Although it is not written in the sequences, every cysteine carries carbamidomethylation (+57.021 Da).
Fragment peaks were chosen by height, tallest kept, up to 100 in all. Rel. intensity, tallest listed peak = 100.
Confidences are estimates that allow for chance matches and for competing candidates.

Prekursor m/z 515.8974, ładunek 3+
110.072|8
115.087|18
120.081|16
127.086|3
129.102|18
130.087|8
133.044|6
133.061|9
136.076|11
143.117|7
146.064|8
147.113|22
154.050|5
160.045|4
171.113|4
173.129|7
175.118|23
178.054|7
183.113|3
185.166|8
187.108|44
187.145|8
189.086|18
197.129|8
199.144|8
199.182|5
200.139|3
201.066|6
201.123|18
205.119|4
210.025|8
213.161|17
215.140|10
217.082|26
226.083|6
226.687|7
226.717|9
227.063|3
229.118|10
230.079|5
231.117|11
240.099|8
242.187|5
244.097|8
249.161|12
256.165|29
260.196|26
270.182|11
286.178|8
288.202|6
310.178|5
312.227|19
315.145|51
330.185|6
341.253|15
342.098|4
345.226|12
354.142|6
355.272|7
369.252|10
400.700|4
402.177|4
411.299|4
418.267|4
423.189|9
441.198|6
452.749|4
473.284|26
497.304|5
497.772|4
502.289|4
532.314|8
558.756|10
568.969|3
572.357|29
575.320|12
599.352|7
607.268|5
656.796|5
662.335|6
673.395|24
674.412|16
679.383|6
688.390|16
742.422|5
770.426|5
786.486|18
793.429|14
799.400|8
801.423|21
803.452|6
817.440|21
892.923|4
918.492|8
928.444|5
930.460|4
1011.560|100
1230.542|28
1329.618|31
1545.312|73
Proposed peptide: SEVNGMEHDLMQR
Assignment confidence: 0.90
PTMs: none; Chemical formula: C61H100N20O23S2; Theoretical neutral mass: 1544.6712 Da; Explained intensity: 14%; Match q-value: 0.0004; From protein: TGF-beta-activated kinase 1 and MAP3K7-binding protein 3 (TAB3, Q8N5C8); Position in protein: 545-557; Observed mass: 1544.670 Da; Order taken from the database: S1-E2, G5-M6, D9-Q12
Ion assignments:
110.072 → H immonium
175.118 → y1
189.086 → a2
217.082 → b2
558.756 → y9++
607.268 → y10-NH3++
656.796 → y11-NH3++
662.335 → y5
799.400 → y6
928.444 → y7
1230.542 → y10
1329.618 → y11

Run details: The origin of the sample is Homo sapiens. Experimental condition: material: cell lysate immunoprecipitate; genotype: USP20-Flag overexpression; treatment: control IgG pull-down. Protease used: trypsin. MS instrument: Orbitrap Exploris 480. Processing: isotope clusters collapsed and converted to charge 1; other peaks left as measured.